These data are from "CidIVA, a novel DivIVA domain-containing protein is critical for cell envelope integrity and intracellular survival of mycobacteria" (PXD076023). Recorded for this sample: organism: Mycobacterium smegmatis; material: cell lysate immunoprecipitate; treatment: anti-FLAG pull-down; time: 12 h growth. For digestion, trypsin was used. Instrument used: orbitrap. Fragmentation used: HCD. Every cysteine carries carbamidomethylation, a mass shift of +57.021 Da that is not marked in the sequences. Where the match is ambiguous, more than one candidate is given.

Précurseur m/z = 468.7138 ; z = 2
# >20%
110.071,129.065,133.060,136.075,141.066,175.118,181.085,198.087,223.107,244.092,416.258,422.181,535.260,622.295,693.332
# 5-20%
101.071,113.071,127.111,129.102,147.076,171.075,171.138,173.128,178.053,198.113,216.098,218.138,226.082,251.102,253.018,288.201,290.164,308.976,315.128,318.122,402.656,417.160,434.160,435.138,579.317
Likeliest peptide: DQASISCR
ID confidence: high
Modifications: only the fixed ones; Formula: C35H61N13O15S; Matched intensity: 38%; Bonds covered: 5 of 7; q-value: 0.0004; Neutral mass: 935.413 Da; Termini: one end was not made by the enzyme; Stretches of unproven order: D1-Q2, S6-C7
Peak labels: 101.07 (immonium Q); 175.12 (y_1); 216.10 (a_2); 226.08 (b_2-H2O); 244.09 (b_2); 315.13 (b_3); 318.12 (y_2-NH3); 422.18 (y_3); 535.26 (y_4); 622.30 (y_5); 693.33 (y_6)